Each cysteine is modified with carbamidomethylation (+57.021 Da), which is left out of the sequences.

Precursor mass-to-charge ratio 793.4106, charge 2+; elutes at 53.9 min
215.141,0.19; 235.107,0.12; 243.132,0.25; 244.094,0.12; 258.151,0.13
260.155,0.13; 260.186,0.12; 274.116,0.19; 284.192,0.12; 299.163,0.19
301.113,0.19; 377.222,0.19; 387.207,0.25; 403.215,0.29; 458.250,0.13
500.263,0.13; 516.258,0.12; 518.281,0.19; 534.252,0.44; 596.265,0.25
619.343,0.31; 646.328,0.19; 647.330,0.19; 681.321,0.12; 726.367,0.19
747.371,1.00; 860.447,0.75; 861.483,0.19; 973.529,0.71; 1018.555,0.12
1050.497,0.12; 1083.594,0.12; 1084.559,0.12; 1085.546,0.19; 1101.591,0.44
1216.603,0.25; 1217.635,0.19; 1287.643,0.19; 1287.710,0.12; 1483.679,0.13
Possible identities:
- IANADQLLTQDVER	99%
PTMs: none; Formula: C66H112N20O25; Mass error: -2.6 ppm; Explained intensity: 50%; Bond coverage: 7 of 13; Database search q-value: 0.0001; Observed mass: 1584.807 Da
Fragment assignments: y6 (747.37), y7 (860.45), y8 (973.53), y9 (1101.59), y10 (1216.60), b6-NH3 (596.27), b7 (726.37), int(LT) (215.14), int(NAD) (301.11), y5 (646.33), y11 (1287.64), y9-H2O (1083.59), int(DQ) (244.09), y9-NH3 (1084.56)

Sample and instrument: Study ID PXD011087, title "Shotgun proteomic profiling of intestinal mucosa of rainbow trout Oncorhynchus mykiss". This sample is of Oncorhynchus mykiss origin. Sample conditions: material: posterior intestinal mucosa; treatment: Yersinia ruckeri biotype 1 (CSF007-82) bath exposure; time: 3 days post exposure; extract: FASP tryptic digest. Digestion was done with trypsin. Tandem mass spectra were obtained on TripleTOF 5600.